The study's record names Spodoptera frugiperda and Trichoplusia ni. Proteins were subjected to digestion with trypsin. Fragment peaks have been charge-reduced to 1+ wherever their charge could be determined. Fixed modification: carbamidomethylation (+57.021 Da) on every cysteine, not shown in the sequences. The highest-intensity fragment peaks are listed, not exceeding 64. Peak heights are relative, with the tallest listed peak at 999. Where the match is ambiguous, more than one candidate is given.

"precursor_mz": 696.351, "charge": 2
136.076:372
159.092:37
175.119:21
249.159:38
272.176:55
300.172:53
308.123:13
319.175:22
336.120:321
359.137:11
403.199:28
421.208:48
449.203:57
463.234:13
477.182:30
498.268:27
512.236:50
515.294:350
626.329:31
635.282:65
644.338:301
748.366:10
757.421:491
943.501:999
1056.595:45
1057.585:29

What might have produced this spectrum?
GDYIWIEPVSGR, probability 99%

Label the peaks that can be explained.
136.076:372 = Imm-Y
159.092:37 = Imm-W
175.119:21 = y1+
249.159:38 = ?
272.176:55 = internal IW-CO
300.172:53 = internal IW
308.123:13 = a3+
319.175:22 = y3+
336.120:321 = b3+
359.137:11 = ?
403.199:28 = ?
421.208:48 = a4+
449.203:57 = b4+
463.234:13 = internal YIW
477.182:30 = ?
498.268:27 = y5-NH3+
512.236:50 = ?
515.294:350 = y5+
626.329:31 = y6-H2O+
635.282:65 = b5+
644.338:301 = y6+
748.366:10 = b6+
757.421:491 = y7+
943.501:999 = y8+
1056.595:45 = y9+
1057.585:29 = ?

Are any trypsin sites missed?
Missed sites: 0.

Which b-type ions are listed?
b3, b4, b5 and b6.

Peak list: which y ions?
y1, y3, y5, y6, y7, y8 and y9.